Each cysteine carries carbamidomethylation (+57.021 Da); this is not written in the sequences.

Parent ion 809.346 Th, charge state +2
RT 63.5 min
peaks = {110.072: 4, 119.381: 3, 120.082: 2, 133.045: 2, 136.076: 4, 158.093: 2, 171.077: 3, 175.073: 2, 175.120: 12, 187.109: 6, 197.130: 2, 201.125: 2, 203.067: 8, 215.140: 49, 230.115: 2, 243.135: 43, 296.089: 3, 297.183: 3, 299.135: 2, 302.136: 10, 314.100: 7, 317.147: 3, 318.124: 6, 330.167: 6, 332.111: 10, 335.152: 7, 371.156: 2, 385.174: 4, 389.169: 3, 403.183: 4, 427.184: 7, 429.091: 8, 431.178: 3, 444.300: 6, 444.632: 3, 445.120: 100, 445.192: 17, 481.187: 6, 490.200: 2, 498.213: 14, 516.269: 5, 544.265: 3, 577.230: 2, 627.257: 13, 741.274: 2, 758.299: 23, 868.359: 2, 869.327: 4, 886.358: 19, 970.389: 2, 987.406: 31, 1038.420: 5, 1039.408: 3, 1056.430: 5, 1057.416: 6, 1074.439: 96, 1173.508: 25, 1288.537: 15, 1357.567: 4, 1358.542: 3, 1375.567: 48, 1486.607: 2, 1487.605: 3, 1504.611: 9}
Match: LESDVSAQM[Oxidation]E[Methyl]YCR
Estimated probability: 45%
Not ruled out: anything else (55%)
Neutral mass: 1616.677 Da
Labelled peaks:
| m/z | ion |
|---|---|
| 133.045 | imm(C(cam)) |
| 136.076 | imm(Y) |
| 158.093 | y_1-NH3 |
| 175.073 | int SD-CO |
| 175.120 | y_1 |
| 187.109 | int VS |
| 203.067 | int SD |
| 215.140 | a_2 |
| 243.135 | b_2 |
| 302.136 | int SDV |
| 314.100 | int ESD-H2O |
| 318.124 | y_2-NH3 |
| 330.167 | b_3 |
| 332.111 | int ESD |
| 335.152 | y_2 |
| 389.169 | int SDVS |
| 427.184 | b_4-H2O |
| 431.178 | int ESDV |
| 445.192 | b_4 |
| 481.187 | y_3-NH3 |
| 490.200 | int AQM[Oxidation]E[Methyl] |
| 498.213 | y_3 |
| 516.269 | a_5 |
| 544.265 | b_5 |
| 970.389 | y_7-NH3 |
| 987.406 | y_7 |
| 1056.430 | y_8-H2O |
| 1057.416 | y_8-NH3 |
| 1074.439 | y_8 |
| 1173.508 | y_9 |
| 1288.537 | y_10 |
| 1357.567 | y_11-H2O |
| 1358.542 | y_11-NH3 |
| 1375.567 | y_11 |
| 1486.607 | y_12-H2O |
| 1487.605 | y_12-H2O+i |
| 1504.611 | y_12 |

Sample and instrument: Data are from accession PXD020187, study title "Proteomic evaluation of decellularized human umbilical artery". The biological source of the sample is Homo sapiens. Proteomic characterisation of human umbilical arteries before and after a detergent-based decellularization protocol, to judge preservation of extracellular matrix and cytoskeletal proteins for small diameter vascular grafts. Native (n=5) and decellularized (n=5) arteries were compared by label-free LC-MS/MS. Sample details: material: umbilical artery; treatment: decellularized (CHAPS then SDS detergent). The enzyme used for digestion was trypsin. Tandem mass spectra were obtained on LTQ by means of HCD fragmentation.